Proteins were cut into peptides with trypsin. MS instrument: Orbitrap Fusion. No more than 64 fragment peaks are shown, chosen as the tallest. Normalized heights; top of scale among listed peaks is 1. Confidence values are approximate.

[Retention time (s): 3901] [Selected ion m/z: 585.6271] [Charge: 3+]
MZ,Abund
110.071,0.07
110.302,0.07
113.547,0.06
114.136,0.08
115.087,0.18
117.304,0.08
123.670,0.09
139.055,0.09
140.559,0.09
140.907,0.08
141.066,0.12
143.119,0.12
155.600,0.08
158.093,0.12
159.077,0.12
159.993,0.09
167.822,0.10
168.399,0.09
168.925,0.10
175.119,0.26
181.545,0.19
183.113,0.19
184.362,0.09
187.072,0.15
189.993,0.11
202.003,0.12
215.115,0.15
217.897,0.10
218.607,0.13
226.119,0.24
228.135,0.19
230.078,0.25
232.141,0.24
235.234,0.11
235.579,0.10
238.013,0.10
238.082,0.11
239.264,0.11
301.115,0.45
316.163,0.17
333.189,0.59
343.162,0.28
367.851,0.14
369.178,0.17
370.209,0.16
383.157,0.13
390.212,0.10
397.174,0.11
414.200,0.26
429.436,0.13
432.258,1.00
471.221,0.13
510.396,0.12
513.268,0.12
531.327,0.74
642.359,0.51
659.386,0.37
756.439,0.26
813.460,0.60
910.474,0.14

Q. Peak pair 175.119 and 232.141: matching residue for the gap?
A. The gap is 57.022, which matches glycine (G), residue mass 57.021.

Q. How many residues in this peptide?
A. It has 17 residues.

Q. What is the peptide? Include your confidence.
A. INDAVANEDGPQVVTGR (0.99)

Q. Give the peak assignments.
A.
- int TG-H2O, 141.066
- y1-NH3, 158.093
- int TG, 159.077
- y1, 175.119
- int DA, 187.072
- y2-NH3, 215.115
- int PQ, 226.119
- b2, 228.135
- int ND, 230.078
- y2, 232.141
- int NDA, 301.115
- y3-NH3, 316.163
- y3, 333.189
- b3, 343.162
- y7-NH3 2+, 370.209
- b4-NH3, 397.174
- b4, 414.200
- y4, 432.258
- b5, 513.268
- y5, 531.327
- y6-NH3, 642.359
- y6, 659.386
- y7, 756.439
- y8, 813.460
- y9-H2O, 910.474

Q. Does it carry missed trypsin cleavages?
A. There are none.